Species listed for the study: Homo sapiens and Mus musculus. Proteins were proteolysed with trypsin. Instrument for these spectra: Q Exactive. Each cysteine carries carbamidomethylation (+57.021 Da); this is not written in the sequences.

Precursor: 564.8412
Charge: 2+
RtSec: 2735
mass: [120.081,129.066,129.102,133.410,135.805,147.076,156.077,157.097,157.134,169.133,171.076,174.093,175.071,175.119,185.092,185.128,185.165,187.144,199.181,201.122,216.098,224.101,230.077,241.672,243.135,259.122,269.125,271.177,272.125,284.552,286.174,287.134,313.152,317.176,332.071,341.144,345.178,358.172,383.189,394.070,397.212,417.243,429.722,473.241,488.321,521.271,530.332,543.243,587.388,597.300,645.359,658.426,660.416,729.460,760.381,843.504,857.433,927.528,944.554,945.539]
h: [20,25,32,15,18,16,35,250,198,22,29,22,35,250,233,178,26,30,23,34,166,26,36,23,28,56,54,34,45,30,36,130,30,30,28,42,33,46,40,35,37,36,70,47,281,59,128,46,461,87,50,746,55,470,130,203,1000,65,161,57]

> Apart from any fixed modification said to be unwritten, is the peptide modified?
No modification to report.

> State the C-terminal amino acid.
Residue: arginine (R).

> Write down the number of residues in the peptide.
Residues: 11.

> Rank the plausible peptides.
1) LATNAAVTVLR (prob. 99%)

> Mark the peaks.
157.13 is a2, 175.12 is y1, 185.13 is b2, 201.12 is internal-VT, 216.10 is internal-TN, 269.13 is internal-ATN-H2O, 271.18 is y2-NH3, 286.17 is b3, 287.13 is internal-ATN, 358.17 is internal-ATNA, 383.19 is b4-NH3, 488.32 is y4, 587.39 is y5, 658.43 is y6, 729.46 is y7, 843.50 is y8, 927.53 is y9-NH3, 944.55 is y9
Likely also present: SPSPDDILER (2+, m/z 564.78): 185.09 is b2, 272.13 is b3, 417.24 is y3, 530.33 is y4, 645.36 is y5, 760.38 is y6, 857.43 is y7